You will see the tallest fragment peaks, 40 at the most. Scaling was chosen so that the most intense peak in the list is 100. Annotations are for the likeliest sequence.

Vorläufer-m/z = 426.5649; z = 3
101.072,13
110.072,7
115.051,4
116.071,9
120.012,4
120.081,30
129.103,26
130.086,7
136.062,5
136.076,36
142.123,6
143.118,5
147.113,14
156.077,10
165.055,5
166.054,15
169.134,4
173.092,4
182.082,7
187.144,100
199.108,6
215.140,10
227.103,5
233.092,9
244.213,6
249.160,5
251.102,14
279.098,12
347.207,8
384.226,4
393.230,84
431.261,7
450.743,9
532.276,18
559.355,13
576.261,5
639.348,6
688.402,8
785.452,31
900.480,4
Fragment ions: {"129.103": "y1-H2O", "130.086": "y1-NH3", "136.076": "Y immonium", "147.113": "y1", "187.144": "a2", "199.108": "int. PE-CO", "215.140": "b2", "227.103": "int. PE", "251.102": "int. YD-CO", "279.098": "int. YD", "384.226": "y7-H2O++", "393.230": "y7++", "431.261": "y4", "450.743": "y8++", "532.276": "y9++", "559.355": "y5", "639.348": "int. PEKGNI", "688.402": "y6", "785.452": "y7", "900.480": "y8"}
ID: TIYDPEKGNIK (firm)
Modified residues: none
Mass error: +5.1 ppm
Stretches of unproven order: T1-I2, G8-I10

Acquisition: Taxon: Homo sapiens. Sample conditions: material: glioblastoma cell line cells. Fragmentation type: HCD.